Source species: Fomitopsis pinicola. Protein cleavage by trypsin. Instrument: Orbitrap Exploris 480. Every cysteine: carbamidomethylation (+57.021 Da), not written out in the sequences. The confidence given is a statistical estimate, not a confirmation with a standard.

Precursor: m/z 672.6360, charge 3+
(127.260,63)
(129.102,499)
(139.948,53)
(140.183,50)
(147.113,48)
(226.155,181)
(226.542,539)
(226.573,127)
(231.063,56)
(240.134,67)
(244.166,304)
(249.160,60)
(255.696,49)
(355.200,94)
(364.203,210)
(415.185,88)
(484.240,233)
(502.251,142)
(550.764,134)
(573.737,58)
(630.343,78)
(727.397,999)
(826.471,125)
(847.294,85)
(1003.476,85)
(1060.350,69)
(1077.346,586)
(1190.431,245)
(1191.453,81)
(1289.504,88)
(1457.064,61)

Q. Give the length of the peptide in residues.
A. It has 17 residues.

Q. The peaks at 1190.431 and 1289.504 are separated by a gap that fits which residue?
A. Difference 99.073, in line with valine (V) (residue mass 99.068).

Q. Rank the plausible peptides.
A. KEDDDEDDDLVPKEEPK
Probability correct: 99%

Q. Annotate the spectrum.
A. 129.102 y1-18 | 147.113 y1 | 226.155 y2-18 | 231.063 int(DD) | 240.134 b2-18 | 244.166 y2 | 355.200 y3-18 | 364.203 y6^2 | 484.240 y4-18 | 502.251 y4 | 630.343 y5 | 727.397 y6 | 826.471 y7 | 847.294 b7 | 1077.346 b9 | 1190.431 b10 | 1289.504 b11